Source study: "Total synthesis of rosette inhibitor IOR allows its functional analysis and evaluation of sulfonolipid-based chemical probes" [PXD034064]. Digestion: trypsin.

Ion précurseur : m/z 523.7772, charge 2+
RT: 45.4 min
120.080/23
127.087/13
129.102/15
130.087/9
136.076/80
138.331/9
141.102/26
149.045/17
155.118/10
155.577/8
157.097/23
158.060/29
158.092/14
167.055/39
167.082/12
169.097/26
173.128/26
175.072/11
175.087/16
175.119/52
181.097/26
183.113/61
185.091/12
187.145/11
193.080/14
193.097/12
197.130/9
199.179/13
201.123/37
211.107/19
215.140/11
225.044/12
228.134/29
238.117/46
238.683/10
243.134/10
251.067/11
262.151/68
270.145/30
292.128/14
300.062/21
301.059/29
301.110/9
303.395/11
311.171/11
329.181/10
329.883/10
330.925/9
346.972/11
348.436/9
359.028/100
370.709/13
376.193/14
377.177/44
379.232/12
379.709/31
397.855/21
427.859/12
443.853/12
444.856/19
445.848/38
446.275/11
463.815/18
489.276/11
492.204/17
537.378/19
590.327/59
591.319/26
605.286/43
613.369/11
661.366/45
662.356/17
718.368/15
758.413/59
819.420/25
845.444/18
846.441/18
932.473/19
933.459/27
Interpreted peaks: y1 +R 175.119, y3 +SD 377.177, y4 +D 492.204, y5 +L 605.286, y6 +I 718.368, y7 +T 819.420, y8 +N 933.459, b2 +LN 228.134, b3 +T 329.181, y1-NH3 158.092, b2-NH3 211.107, b3-H2O 311.171
Suggested sequence: LNTILDSDR 99%
Mods: none
Chemical formula: C43H75N13O17
Calculated mass: 1045.5404 Da
Cleavages seen: 7 of 8
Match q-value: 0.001
Residues the ladder does not order: S7-D8